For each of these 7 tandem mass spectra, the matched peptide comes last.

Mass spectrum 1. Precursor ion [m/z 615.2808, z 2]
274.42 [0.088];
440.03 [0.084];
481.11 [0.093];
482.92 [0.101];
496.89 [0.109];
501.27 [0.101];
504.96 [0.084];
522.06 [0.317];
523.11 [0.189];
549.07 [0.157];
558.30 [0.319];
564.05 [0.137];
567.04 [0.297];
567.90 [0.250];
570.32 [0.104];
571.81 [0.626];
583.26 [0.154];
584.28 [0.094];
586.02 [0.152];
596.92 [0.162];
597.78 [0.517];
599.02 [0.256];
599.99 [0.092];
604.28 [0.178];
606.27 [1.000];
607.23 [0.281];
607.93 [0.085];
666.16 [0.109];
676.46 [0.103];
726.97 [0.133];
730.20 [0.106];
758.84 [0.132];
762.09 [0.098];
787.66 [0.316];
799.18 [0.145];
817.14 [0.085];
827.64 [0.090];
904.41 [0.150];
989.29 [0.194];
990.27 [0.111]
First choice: NPNSSYASAYR
ID confidence: 99%
Modified residues: none | Monoisotopic mass: 1228.5473 Da | Precursor neutral mass: 1228.547 Da
What each peak is:
274.42 [0.088] (?);
440.03 [0.084] (?);
481.11 [0.093] (?);
482.92 [0.101] (?);
496.89 [0.109] (?);
501.27 [0.101] (?);
504.96 [0.084] (?);
522.06 [0.317] (?);
523.11 [0.189] (?);
549.07 [0.157] (?);
558.30 [0.319] (y10++);
564.05 [0.137] (?);
567.04 [0.297] (y5);
567.90 [0.250] (?);
570.32 [0.104] (?);
571.81 [0.626] (?);
583.26 [0.154] (?);
584.28 [0.094] (?);
586.02 [0.152] (?);
596.92 [0.162] (?);
597.78 [0.517] (?);
599.02 [0.256] (?);
599.99 [0.092] (?);
604.28 [0.178] (?);
606.27 [1.000] (p-H2O++);
607.23 [0.281] (?);
607.93 [0.085] (?);
666.16 [0.109] (?);
676.46 [0.103] (?);
726.97 [0.133] (?);
730.20 [0.106] (y6);
758.84 [0.132] (?);
762.09 [0.098] (?);
787.66 [0.316] (?);
799.18 [0.145] (?);
817.14 [0.085] (y7);
827.64 [0.090] (?);
904.41 [0.150] (y8);
989.29 [0.194] (?);
990.27 [0.111] (?)

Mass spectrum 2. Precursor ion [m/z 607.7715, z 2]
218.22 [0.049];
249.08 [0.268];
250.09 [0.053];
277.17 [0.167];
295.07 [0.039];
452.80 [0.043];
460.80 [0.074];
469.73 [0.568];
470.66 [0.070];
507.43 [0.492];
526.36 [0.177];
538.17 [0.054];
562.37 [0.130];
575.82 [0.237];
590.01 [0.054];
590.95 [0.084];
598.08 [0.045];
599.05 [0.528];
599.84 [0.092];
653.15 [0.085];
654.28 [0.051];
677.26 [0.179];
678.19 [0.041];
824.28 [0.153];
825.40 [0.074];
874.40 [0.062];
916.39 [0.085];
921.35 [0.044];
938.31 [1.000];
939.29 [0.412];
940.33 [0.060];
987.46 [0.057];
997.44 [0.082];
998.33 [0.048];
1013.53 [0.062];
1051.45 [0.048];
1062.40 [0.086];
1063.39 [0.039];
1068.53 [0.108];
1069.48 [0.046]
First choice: YLNM(ox)DSQEAK
ID confidence: 99%
Modified residues: oxidation on M4 | Monoisotopic mass: 1213.5285 Da | Precursor neutral mass: 1213.528 Da
What each peak is:
218.22 [0.049] (y2);
249.08 [0.268] (a2);
250.09 [0.053] (?);
277.17 [0.167] (b2);
295.07 [0.039] (?);
452.80 [0.043] (?);
460.80 [0.074] (y8-H2O++);
469.73 [0.568] (y8++);
470.66 [0.070] (?);
507.43 [0.492] (?);
526.36 [0.177] (y9++);
538.17 [0.054] (b4);
562.37 [0.130] (y5);
575.82 [0.237] (?);
590.01 [0.054] (?);
590.95 [0.084] (?);
598.08 [0.045] (?);
599.05 [0.528] (p-H2O++);
599.84 [0.092] (?);
653.15 [0.085] (b5);
654.28 [0.051] (?);
677.26 [0.179] (y6);
678.19 [0.041] (y6 isotope);
824.28 [0.153] (y7);
825.40 [0.074] (y7 isotope);
874.40 [0.062] (?);
916.39 [0.085] (?);
921.35 [0.044] (y8-NH3);
938.31 [1.000] (y8);
939.29 [0.412] (y8 isotope);
940.33 [0.060] (?);
987.46 [0.057] (?);
997.44 [0.082] (b8);
998.33 [0.048] (b8 isotope);
1013.53 [0.062] (?);
1051.45 [0.048] (?);
1062.40 [0.086] (?);
1063.39 [0.039] (?);
1068.53 [0.108] (b9);
1069.48 [0.046] (b9 isotope)

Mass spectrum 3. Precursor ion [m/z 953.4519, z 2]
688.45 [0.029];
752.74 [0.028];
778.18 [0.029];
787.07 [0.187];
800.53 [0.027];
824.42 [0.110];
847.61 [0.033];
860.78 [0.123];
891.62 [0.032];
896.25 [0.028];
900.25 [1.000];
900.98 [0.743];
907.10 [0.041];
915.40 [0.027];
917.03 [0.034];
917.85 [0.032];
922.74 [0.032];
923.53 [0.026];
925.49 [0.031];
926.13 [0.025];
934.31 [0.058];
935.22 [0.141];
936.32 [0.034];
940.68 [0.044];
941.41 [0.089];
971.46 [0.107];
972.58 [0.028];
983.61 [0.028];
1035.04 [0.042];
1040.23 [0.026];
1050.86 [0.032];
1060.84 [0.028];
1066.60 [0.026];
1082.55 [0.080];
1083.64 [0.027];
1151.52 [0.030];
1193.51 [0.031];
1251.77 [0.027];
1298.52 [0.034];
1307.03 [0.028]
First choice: ADFPEDFLFGTITSSMK
ID confidence: 90%
Modified residues: none | Monoisotopic mass: 1904.8866 Da | Precursor neutral mass: 1904.889 Da
What each peak is:
688.45 [0.029] (?);
752.74 [0.028] (?);
778.18 [0.029] (?);
787.07 [0.187] (y14++);
800.53 [0.027] (?);
824.42 [0.110] (y8);
847.61 [0.033] (?);
860.78 [0.123] (y15++);
891.62 [0.032] (?);
896.25 [0.028] (?);
900.25 [1.000] (?);
900.98 [0.743] (?);
907.10 [0.041] (?);
915.40 [0.027] (?);
917.03 [0.034] (?);
917.85 [0.032] (?);
922.74 [0.032] (?);
923.53 [0.026] (?);
925.49 [0.031] (?);
926.13 [0.025] (?);
934.31 [0.058] (?);
935.22 [0.141] (b8);
936.32 [0.034] (b8 isotope);
940.68 [0.044] (?);
941.41 [0.089] (?);
971.46 [0.107] (y9);
972.58 [0.028] (y9 isotope);
983.61 [0.028] (?);
1035.04 [0.042] (?);
1040.23 [0.026] (?);
1050.86 [0.032] (?);
1060.84 [0.028] (?);
1066.60 [0.026] (y10-H2O);
1082.55 [0.080] (b9);
1083.64 [0.027] (b9 isotope);
1151.52 [0.030] (?);
1193.51 [0.031] (?);
1251.77 [0.027] (?);
1298.52 [0.034] (?);
1307.03 [0.028] (?)

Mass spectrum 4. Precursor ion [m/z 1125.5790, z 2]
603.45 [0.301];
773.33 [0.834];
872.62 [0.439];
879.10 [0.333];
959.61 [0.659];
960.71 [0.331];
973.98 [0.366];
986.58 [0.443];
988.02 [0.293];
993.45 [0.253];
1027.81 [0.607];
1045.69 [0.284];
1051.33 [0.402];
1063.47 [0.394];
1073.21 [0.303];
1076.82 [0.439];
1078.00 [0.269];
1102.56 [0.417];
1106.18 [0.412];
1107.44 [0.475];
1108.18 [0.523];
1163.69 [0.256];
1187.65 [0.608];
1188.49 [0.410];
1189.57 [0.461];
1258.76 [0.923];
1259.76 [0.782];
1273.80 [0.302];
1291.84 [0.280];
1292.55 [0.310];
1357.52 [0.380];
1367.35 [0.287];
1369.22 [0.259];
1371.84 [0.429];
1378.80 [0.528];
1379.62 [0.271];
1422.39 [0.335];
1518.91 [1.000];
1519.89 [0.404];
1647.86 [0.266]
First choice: SGETEDIFIADLSVGLASGQIK
ID confidence: 90%
Modified residues: none | Monoisotopic mass: 2249.1427 Da | Precursor neutral mass: 2249.143 Da
What each peak is:
603.45 [0.301] (y6);
773.33 [0.834] (y8);
872.62 [0.439] (y9);
879.10 [0.333] (?);
959.61 [0.659] (y10);
960.71 [0.331] (y10 isotope);
973.98 [0.366] (?);
986.58 [0.443] (?);
988.02 [0.293] (?);
993.45 [0.253] (?);
1027.81 [0.607] (?);
1045.69 [0.284] (b10-H2O);
1051.33 [0.402] (?);
1063.47 [0.394] (b10);
1073.21 [0.303] (?);
1076.82 [0.439] (?);
1078.00 [0.269] (?);
1102.56 [0.417] (?);
1106.18 [0.412] (?);
1107.44 [0.475] (?);
1108.18 [0.523] (?);
1163.69 [0.256] (?);
1187.65 [0.608] (y12);
1188.49 [0.410] (y12 isotope);
1189.57 [0.461] (?);
1258.76 [0.923] (y13);
1259.76 [0.782] (y13 isotope);
1273.80 [0.302] (?);
1291.84 [0.280] (b12);
1292.55 [0.310] (?);
1357.52 [0.380] (?);
1367.35 [0.287] (?);
1369.22 [0.259] (?);
1371.84 [0.429] (y14);
1378.80 [0.528] (b13);
1379.62 [0.271] (b13 isotope);
1422.39 [0.335] (?);
1518.91 [1.000] (y15);
1519.89 [0.404] (y15 isotope);
1647.86 [0.266] (b16)

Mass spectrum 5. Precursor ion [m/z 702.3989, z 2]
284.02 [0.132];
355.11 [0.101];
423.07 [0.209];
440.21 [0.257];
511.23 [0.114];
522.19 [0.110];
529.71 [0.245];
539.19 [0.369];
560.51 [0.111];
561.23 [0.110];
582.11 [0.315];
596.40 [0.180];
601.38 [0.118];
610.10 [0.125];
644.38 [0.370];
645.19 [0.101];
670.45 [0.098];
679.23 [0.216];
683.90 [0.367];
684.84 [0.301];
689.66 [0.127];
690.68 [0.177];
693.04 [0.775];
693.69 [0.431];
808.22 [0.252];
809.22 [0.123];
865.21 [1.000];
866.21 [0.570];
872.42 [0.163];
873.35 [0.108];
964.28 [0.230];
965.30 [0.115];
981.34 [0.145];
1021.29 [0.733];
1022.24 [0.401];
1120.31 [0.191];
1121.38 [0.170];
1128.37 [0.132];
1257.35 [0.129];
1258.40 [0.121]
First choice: LAVVGVGTGQVFEK
ID confidence: 99%
Modified residues: none | Monoisotopic mass: 1402.7820 Da | Precursor neutral mass: 1402.783 Da
What each peak is:
284.02 [0.132] (b3);
355.11 [0.101] (a4);
423.07 [0.209] (y3);
440.21 [0.257] (b5);
511.23 [0.114] (y10++ or a6);
522.19 [0.110] (y4);
529.71 [0.245] (?);
539.19 [0.369] (b6);
560.51 [0.111] (y11++);
561.23 [0.110] (?);
582.11 [0.315] (?);
596.40 [0.180] (?);
601.38 [0.118] (?);
610.10 [0.125] (y12++);
644.38 [0.370] (?);
645.19 [0.101] (?);
670.45 [0.098] (?);
679.23 [0.216] (b8-H2O);
683.90 [0.367] (?);
684.84 [0.301] (?);
689.66 [0.127] (?);
690.68 [0.177] (?);
693.04 [0.775] (p-H2O++);
693.69 [0.431] (?);
808.22 [0.252] (y7);
809.22 [0.123] (y7 isotope);
865.21 [1.000] (y8);
866.21 [0.570] (y8 isotope);
872.42 [0.163] (?);
873.35 [0.108] (?);
964.28 [0.230] (y9);
965.30 [0.115] (y9 isotope);
981.34 [0.145] (b11);
1021.29 [0.733] (y10);
1022.24 [0.401] (y10 isotope);
1120.31 [0.191] (y11);
1121.38 [0.170] (y11 isotope);
1128.37 [0.132] (b12);
1257.35 [0.129] (b13);
1258.40 [0.121] (b13 isotope)

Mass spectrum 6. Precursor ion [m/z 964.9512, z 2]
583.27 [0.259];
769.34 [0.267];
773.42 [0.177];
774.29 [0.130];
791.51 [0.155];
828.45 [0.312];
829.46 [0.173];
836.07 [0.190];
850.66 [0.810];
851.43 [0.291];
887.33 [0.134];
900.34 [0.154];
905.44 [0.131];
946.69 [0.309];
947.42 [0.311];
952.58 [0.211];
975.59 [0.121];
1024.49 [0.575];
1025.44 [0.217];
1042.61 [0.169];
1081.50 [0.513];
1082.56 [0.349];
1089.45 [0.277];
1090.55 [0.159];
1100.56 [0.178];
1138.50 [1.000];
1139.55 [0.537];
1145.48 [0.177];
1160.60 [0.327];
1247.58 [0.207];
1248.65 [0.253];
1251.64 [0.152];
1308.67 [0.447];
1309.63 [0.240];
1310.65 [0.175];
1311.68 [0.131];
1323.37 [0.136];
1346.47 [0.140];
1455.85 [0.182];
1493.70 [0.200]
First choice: EESQFGLGGPGTWFGFGR
ID confidence: 99%
Modified residues: none | Monoisotopic mass: 1927.8853 Da | Precursor neutral mass: 1927.888 Da
What each peak is:
583.27 [0.259] (y5);
769.34 [0.267] (y6);
773.42 [0.177] (b7-H2O);
774.29 [0.130] (?);
791.51 [0.155] (?);
828.45 [0.312] (?);
829.46 [0.173] (?);
836.07 [0.190] (y16++);
850.66 [0.810] (?);
851.43 [0.291] (?);
887.33 [0.134] (b9-H2O);
900.34 [0.154] (y17++);
905.44 [0.131] (b9);
946.69 [0.309] (?);
947.42 [0.311] (?);
952.58 [0.211] (?);
975.59 [0.121] (?);
1024.49 [0.575] (y9);
1025.44 [0.217] (y9 isotope);
1042.61 [0.169] (?);
1081.50 [0.513] (y10);
1082.56 [0.349] (y10 isotope);
1089.45 [0.277] (?);
1090.55 [0.159] (?);
1100.56 [0.178] (?);
1138.50 [1.000] (y11);
1139.55 [0.537] (y11 isotope);
1145.48 [0.177] (?);
1160.60 [0.327] (b12);
1247.58 [0.207] (?);
1248.65 [0.253] (?);
1251.64 [0.152] (y12);
1308.67 [0.447] (y13);
1309.63 [0.240] (y13 isotope);
1310.65 [0.175] (?);
1311.68 [0.131] (?);
1323.37 [0.136] (?);
1346.47 [0.140] (b13);
1455.85 [0.182] (y14);
1493.70 [0.200] (b14)

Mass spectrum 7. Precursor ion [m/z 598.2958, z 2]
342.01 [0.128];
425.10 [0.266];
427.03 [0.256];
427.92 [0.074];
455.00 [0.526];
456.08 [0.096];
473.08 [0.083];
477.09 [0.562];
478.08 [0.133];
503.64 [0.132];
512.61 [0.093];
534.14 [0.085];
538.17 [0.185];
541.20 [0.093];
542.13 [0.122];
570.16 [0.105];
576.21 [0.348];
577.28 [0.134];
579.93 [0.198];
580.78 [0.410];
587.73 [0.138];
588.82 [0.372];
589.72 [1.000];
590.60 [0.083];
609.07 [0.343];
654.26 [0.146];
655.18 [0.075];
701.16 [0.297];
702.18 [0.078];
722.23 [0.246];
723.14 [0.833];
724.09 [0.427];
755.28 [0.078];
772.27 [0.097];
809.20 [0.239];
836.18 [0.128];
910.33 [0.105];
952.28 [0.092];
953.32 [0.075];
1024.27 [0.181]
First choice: ETEIFVSDGAK
ID confidence: 99%
Modified residues: none | Monoisotopic mass: 1194.5768 Da | Precursor neutral mass: 1194.577 Da
What each peak is:
342.01 [0.128] (b3-H2O);
425.10 [0.266] (?);
427.03 [0.256] (?);
427.92 [0.074] (?);
455.00 [0.526] (b4-H2O);
456.08 [0.096] (b4-H2O isotope);
473.08 [0.083] (b4);
477.09 [0.562] (y5);
478.08 [0.133] (y5 isotope);
503.64 [0.132] (?);
512.61 [0.093] (?);
534.14 [0.085] (?);
538.17 [0.185] (?);
541.20 [0.093] (?);
542.13 [0.122] (?);
570.16 [0.105] (?);
576.21 [0.348] (y6);
577.28 [0.134] (y6 isotope);
579.93 [0.198] (?);
580.78 [0.410] (?);
587.73 [0.138] (?);
588.82 [0.372] (p-H2O++);
589.72 [1.000] (?);
590.60 [0.083] (?);
609.07 [0.343] (?);
654.26 [0.146] (?);
655.18 [0.075] (?);
701.16 [0.297] (b6-H2O);
702.18 [0.078] (b6-H2O isotope);
722.23 [0.246] (?);
723.14 [0.833] (y7);
724.09 [0.427] (y7 isotope);
755.28 [0.078] (?);
772.27 [0.097] (?);
809.20 [0.239] (?);
836.18 [0.128] (y8);
910.33 [0.105] (?);
952.28 [0.092] (?);
953.32 [0.075] (?);
1024.27 [0.181] (?)

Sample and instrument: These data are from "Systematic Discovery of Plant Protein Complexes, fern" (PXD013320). The sample analysed here came from Ceratopteris richardii. Frozen fronds powdered, extracted in Tris/NaCl/NP40 buffer, fractionated by SEC (BioSep SEC-s4000), SP3 bead digestion with trypsin, C18 desalting, Orbitrap Fusion data-dependent CID, 75 min gradient. The digesting enzyme was trypsin. Instrument = Orbitrap Fusion. Expect fragment mass errors of up to 0.5 m/z.